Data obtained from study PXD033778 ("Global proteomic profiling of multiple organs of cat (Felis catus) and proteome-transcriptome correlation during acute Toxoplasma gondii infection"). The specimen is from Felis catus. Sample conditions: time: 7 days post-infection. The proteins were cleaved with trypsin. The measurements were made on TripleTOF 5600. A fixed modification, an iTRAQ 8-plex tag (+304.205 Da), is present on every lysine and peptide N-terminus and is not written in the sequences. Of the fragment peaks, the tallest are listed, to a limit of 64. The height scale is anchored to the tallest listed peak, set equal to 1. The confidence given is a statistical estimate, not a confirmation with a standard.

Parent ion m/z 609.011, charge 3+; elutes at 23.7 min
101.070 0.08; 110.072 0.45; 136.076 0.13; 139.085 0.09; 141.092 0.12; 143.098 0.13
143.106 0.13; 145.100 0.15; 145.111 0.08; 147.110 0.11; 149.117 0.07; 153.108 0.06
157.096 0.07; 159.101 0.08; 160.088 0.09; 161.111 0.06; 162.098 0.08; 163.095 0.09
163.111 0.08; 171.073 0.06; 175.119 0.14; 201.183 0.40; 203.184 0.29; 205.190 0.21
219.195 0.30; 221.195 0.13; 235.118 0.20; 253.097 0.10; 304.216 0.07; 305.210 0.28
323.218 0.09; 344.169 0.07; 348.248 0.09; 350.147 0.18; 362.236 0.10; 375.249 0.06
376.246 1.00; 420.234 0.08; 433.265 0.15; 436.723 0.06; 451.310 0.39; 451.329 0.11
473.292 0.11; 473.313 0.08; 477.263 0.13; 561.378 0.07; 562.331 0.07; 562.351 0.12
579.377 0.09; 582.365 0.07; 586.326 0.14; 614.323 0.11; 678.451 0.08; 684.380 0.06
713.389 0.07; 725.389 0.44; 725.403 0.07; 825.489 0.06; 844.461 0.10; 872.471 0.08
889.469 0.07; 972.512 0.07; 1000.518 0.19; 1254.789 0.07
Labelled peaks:
  451.310 y1 +K
  579.377 y2 +Q
  678.451 y3 +V
  376.246 b1 +A
  725.389 b4 +PHD
  872.471 b5 +F
  436.723 b5 2+
  1000.518 b6 +Q
  562.351 y2-NH3
  582.365 a3
  844.461 a5
  350.147 PHD internal
  101.070 imm Q
  110.072 imm H
Shortlist: {"APHDFQFVQK": "99%"}
Mods: only the fixed ones
Chemical formula: C71[13C]14H129N21[15N]2O21
Calculated monoisotopic mass: 1824.0144 Da
Bond coverage: 7 of 9
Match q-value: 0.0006
Protein's organism: Felis catus
Precursor neutral mass: 1824.011 Da
Residues the ladder does not order: P2-D4